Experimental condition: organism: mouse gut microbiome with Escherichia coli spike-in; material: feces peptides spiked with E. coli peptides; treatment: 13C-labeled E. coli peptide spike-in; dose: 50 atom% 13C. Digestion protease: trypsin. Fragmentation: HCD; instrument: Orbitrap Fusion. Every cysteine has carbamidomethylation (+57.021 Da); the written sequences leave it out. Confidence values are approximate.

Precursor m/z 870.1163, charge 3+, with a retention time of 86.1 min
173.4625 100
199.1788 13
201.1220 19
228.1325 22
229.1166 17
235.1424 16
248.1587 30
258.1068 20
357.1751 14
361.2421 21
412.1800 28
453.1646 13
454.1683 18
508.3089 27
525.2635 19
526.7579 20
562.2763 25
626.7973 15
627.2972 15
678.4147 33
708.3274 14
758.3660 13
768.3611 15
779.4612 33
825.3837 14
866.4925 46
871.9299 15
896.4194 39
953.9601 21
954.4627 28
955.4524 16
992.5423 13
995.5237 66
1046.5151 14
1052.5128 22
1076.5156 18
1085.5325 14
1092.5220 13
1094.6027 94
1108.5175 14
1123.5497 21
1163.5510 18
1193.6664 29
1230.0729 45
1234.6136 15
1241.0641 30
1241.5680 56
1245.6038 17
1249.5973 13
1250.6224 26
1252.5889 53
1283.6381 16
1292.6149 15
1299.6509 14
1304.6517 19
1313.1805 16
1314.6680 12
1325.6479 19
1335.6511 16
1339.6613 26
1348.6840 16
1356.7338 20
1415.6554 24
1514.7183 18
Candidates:
  NPAEIGWGAVGAEYVVESTGLFLTK (low)
  PNAEIGWGAVGAEYVVESTGLFLTK (low)
The order of two neighbouring residues is in doubt.
Measured neutral mass: 2607.327 Da
Labelled peaks (first sequence): 1094.6027 y10 | 1252.5889 b13 | 866.4925 y8 | 896.4194 b9 | 678.4147 y6 | 779.4612 y7 | 248.1587 y2 | 1193.6664 y11 | 412.1800 b4 | 508.3089 y4 | 1415.6554 b14 | 228.1325 internal GAV | 1052.5128 b11 | 361.2421 y3 | 1123.5497 b12 | 258.1068 internal GAE | 1356.7338 y12 | 1304.6517 precursor^2 | 201.1220 internal VE-CO | 525.2635 b5 | 1514.7183 b15 | 229.1166 internal VE | 768.3611 b7 | 825.3837 b8 | 357.1751 internal VGAE